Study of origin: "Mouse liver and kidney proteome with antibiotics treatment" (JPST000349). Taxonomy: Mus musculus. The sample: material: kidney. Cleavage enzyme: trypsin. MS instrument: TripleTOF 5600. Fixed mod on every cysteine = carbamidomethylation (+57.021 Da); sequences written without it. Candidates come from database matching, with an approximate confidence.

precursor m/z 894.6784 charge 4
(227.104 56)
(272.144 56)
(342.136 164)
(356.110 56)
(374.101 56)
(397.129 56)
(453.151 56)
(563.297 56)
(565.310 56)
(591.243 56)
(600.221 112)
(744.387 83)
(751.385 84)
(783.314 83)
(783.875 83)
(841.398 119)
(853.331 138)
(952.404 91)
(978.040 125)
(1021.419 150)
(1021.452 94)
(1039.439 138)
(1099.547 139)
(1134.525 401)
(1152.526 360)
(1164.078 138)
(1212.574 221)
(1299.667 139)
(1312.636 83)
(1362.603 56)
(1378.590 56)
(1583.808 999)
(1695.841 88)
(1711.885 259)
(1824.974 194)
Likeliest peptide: [+42.0106]-MESPSAHAVSLPEDEELQPWGGAGGPGQHPGRPR (60%)
Labelled peaks:
* 227.10 = int(PE)
* 563.30 = int(PSAHAV)
* 565.31 = y(5)-NH3
* 783.88 = y(16)-NH3(2+)
* 952.40 = b(9)
* 1021.45 = b(10)-H2O
* 1039.44 = b(10)
* 1099.55 = y(21)(2+)
* 1134.53 = b(33)(3+)
* 1152.53 = b(11)
* 1212.57 = y(23)(2+)
* 1312.64 = y(25)(2+)
* 1583.81 = y(16)
* 1711.89 = y(17)